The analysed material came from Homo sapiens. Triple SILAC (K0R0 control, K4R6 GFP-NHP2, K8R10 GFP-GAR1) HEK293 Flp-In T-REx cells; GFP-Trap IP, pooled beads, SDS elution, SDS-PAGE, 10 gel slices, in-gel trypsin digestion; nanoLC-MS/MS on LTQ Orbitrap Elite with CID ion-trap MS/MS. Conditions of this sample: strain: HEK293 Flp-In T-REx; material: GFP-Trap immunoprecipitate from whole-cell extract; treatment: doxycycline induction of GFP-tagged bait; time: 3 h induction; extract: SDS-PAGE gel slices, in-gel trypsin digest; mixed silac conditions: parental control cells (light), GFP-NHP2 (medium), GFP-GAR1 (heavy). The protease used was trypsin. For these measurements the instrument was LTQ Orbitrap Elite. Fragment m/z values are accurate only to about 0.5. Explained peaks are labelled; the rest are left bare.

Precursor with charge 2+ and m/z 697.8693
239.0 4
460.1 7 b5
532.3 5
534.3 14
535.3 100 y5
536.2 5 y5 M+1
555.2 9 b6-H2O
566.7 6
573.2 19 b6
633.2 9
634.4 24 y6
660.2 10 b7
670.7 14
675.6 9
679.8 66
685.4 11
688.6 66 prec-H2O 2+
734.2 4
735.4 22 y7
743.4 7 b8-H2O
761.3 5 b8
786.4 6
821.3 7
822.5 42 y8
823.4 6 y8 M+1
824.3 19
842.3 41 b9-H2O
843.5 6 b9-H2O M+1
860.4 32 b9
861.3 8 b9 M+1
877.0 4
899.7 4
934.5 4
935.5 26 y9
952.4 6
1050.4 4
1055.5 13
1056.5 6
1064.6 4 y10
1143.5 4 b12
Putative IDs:
  GADSELSTVPSVTK[Label:2H(4)] - confident
Elemental formula: C58H95[2H]4N15O24
Precursor error: +0.1 ppm
Matched intensity: 68%
Bonds covered: 7 of 13
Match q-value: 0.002
From protein: 28S rRNA (cytosine(4447)-C(5))-methyltransferase (NOP2, P46087)
Neutral mass: 1393.724 Da